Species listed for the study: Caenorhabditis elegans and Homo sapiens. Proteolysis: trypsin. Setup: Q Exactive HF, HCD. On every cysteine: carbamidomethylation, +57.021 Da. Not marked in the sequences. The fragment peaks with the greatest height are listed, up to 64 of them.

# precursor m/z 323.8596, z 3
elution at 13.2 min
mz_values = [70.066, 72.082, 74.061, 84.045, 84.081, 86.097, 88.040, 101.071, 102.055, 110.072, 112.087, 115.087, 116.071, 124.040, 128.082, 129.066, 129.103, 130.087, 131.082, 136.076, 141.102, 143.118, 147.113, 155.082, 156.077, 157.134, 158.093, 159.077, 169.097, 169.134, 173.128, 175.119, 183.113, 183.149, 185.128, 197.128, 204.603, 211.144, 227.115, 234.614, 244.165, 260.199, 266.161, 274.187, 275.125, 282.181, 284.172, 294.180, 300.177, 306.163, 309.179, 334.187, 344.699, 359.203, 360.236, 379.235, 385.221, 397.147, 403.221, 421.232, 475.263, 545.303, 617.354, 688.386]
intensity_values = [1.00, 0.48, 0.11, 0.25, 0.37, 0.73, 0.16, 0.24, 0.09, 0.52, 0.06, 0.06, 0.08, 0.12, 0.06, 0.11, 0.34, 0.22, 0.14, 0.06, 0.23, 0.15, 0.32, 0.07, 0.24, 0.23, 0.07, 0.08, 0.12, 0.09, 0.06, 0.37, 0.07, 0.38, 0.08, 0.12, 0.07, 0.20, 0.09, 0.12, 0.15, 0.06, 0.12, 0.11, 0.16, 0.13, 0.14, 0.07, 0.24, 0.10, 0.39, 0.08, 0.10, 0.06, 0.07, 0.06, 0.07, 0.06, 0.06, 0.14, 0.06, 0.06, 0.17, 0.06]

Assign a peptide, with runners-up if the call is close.
APLAPVHHK
Confidence: very high

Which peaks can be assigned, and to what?
Imm-P (70.07); Imm-V (72.08); y1++ (74.06); Imm-K-NH3 (84.08); Imm-L/I (86.10); Imm-H (110.07); y1-H2O (129.10); y1-NH3 (130.09); a2 (141.10); y1 (147.11); internal LA-CO (157.13); b2 (169.10); internal PV-CO (169.13); internal PL-CO (183.15); internal LA (185.13); internal PV (197.13); internal PL (211.14); y2-H2O (266.16); internal HH (275.13); b3 (282.18); y2 (284.17); y5++ (309.18); internal PVH (334.19); y6++ (344.70); internal PLAP (379.24); y3-H2O (403.22); y3 (421.23); y5 (617.35); y6 (688.39)

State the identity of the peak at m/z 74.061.
At m/z 74.061 the ion is y1++, which denotes the last residue (K), charge 2+.

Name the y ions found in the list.
y1, y2, y3, y5 and y6.